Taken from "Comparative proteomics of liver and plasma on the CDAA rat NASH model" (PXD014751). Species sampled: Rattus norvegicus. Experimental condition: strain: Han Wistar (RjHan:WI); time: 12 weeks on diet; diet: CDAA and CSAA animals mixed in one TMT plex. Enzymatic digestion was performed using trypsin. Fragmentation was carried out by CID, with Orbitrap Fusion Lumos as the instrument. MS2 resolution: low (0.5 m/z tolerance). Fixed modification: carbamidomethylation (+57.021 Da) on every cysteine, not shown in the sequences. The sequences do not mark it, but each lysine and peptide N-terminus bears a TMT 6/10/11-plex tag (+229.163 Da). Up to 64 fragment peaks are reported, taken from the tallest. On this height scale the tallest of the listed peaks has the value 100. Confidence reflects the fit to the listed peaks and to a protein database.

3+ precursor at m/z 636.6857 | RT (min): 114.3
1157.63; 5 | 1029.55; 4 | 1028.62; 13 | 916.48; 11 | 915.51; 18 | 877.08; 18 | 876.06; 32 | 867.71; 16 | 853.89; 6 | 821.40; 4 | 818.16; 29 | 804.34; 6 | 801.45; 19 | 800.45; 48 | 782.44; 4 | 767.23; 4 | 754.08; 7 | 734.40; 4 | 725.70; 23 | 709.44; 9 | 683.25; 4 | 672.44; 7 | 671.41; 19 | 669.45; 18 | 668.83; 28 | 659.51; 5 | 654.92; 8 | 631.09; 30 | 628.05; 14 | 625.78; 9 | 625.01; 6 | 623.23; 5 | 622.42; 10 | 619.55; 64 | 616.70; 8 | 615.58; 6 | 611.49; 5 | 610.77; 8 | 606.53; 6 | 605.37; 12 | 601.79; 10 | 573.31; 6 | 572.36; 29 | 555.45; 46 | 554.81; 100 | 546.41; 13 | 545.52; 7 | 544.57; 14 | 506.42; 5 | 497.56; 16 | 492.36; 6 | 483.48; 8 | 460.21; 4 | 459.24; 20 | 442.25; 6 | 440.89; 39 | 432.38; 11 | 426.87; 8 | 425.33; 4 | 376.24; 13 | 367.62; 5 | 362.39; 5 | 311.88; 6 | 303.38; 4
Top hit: RVHEEIDEVIGQVR (confidence 0.99)
PTMs: only the fixed ones
Calculated mass: 1907.0428 Da
Error: -3.9 ppm
Share of listed intensity explained: 62%
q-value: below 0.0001
Precursor neutral mass: 1907.035 Da
Residues whose order the peaks leave open: R1-H3
Identified fragments: [(459.24, "y4"), (572.36, "y5"), (671.41, "y6"), (800.45, "y7"), (915.51, "y8"), (1028.62, "y9"), (1157.63, "y10"), (622.42, "b3"), (311.88, "b3^2+"), (376.24, "b4^2+"), (440.89, "b5^2+"), (554.81, "b7^2+"), (619.55, "b8^2+"), (668.83, "b9^2+"), (725.70, "b10^2+"), (754.08, "b11^2+"), (818.16, "b12^2+"), (867.71, "b13^2+"), (442.25, "y4-NH3"), (782.44, "y7-H2O"), (605.37, "b3-NH3"), (734.40, "b4-NH3"), (610.77, "b8-NH3^2+ or b8-H2O^2+"), (460.21, "y4 isotope"), (573.31, "y5 isotope"), (606.53, "b3-NH3 isotope"), (623.23, "b3 isotope"), (672.44, "y6 isotope"), (801.45, "y7 isotope"), (916.48, "y8 isotope"), (1029.55, "y9 isotope")]